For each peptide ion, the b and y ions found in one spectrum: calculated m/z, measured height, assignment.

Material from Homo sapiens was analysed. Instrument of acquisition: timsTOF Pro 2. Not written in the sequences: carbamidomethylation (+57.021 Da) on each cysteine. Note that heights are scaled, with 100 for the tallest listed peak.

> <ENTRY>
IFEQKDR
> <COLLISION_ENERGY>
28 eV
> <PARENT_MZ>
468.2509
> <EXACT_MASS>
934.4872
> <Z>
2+
261.160=25 = b2+
290.146=25 = y2+
390.202=14 = b3+
418.241=20 = y3+
518.261=19 = b4+
546.299=51 = y4+
646.356=7 = b5+
675.342=100 = y5+
761.383=6 = b6+
822.410=46 = y6+
$$$$

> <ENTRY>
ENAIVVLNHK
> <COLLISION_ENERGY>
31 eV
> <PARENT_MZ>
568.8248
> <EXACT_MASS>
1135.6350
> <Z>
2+
244.093=18 = b2+
284.172=7 = y2+
315.130=25 = b3+
398.215=18 = y3+
428.214=25 = b4+
511.299=32 = y4+
610.367=36 = y5+
626.351=8 = b6+
709.436=100 = y6+
822.520=42 = y7+
853.478=20 = b8+
893.557=53 = y8+
1007.600=14 = y9+
$$$$

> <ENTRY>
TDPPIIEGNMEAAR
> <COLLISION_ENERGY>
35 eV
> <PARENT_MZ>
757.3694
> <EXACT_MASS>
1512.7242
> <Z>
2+
217.082=24 = b2+
246.156=18 = y2+
314.135=22 = b3+
317.193=18 = y3+
411.187=51 = b4+
446.236=18 = y4+
524.271=45 = b5+
577.276=10 = y5+
637.356=76 = b6+
691.319=22 = y6+
748.341=73 = y7+
766.398=18 = b7+
823.420=26 = b8+
877.383=100 = y8+
990.467=100 = y9+
1068.503=7 = b10+
1103.551=37 = y10+
1197.546=14 = b11+
1200.604=31 = y11+
1297.657=9 = y12+
$$$$

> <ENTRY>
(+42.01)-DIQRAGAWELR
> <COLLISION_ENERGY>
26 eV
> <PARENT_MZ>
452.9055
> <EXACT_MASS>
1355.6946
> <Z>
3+
288.203=13 = y2+
417.246=72 = y3+
603.325=100 = y4+
674.362=37 = y5+
683.347=18 = b6+
754.384=10 = b7+
$$$$

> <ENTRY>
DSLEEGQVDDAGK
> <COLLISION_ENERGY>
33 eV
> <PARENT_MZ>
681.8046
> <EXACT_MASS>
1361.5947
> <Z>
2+
275.171=27 = y3+
316.150=54 = b3+
390.198=54 = y4+
445.193=57 = b4+
505.225=44 = y5+
574.235=100 = b5+
604.294=16 = y6+
732.352=40 = y7+
759.316=22 = b7+
789.374=16 = y8+
858.384=21 = b8+
918.416=58 = y9+
1047.459=38 = y10+
1088.438=7 = b10+
1160.543=26 = y11+
$$$$

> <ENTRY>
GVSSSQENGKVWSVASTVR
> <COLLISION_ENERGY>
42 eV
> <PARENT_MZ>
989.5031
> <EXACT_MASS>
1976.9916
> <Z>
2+
462.267=100 = y4+
533.304=65 = y5+
719.405=18 = y7+
905.484=82 = y8+
974.454=73 = b10+
1004.552=39 = y9+
1073.522=87 = b11+
1189.669=19 = y11+
$$$$

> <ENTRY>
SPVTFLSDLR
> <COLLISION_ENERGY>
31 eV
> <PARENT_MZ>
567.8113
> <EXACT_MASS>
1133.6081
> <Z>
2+
284.160=18 = b3+
288.203=23 = y2+
385.208=22 = b4+
403.230=9 = y3+
490.262=27 = y4+
532.277=13 = b5+
603.346=39 = y5+
645.361=14 = b6+
732.393=16 = b7+
750.414=45 = y6+
847.420=6 = b8+
851.462=100 = y7+
950.531=58 = y8+
960.504=7 = b9+
1047.583=4 = y9+
$$$$

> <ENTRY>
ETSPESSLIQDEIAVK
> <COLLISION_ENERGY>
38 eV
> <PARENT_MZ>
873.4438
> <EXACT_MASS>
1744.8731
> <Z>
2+
246.181=18 = y2+
317.218=58 = y3+
318.130=36 = b3+
415.182=17 = b4+
430.302=20 = y4+
544.225=42 = b5+
559.345=47 = y5+
631.257=49 = b6+
674.372=57 = y6+
718.289=25 = b7+
802.430=71 = y7+
831.373=26 = b8+
915.515=100 = y8+
944.457=55 = b9+
1028.599=92 = y9+
1072.516=13 = b10+
1115.631=33 = y10+
1187.543=12 = b11+
1202.663=52 = y11+
1316.585=5 = b12+
1331.705=11 = y12+
1428.758=34 = y13+
1429.669=22 = b13+
1515.790=7 = y14+
1599.775=22 = b15+
$$$$

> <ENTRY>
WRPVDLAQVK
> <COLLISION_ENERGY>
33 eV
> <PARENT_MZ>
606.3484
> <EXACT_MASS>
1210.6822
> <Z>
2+
246.181=24 = y2+
343.188=24 = b2+
374.240=10 = y3+
445.277=22 = y4+
539.309=14 = b4+
558.361=58 = y5+
654.336=100 = b5+
673.388=4 = y6+
767.420=39 = b6+
772.456=4 = y7+
838.457=72 = b7+
869.509=10 = y8+
966.516=92 = b8+
1065.584=24 = b9+
$$$$

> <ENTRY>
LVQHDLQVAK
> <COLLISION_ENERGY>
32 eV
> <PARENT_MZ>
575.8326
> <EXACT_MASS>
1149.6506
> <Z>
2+
218.150=69 = y2+
317.218=40 = y3+
341.218=49 = b3+
445.277=21 = y4+
478.277=72 = b4+
558.361=48 = y5+
593.304=76 = b5+
673.388=43 = y6+
706.388=50 = b6+
810.447=100 = y7+
834.447=44 = b7+
933.515=67 = b8+
938.505=40 = y8+
1004.552=60 = b9+
1037.574=66 = y9+
$$$$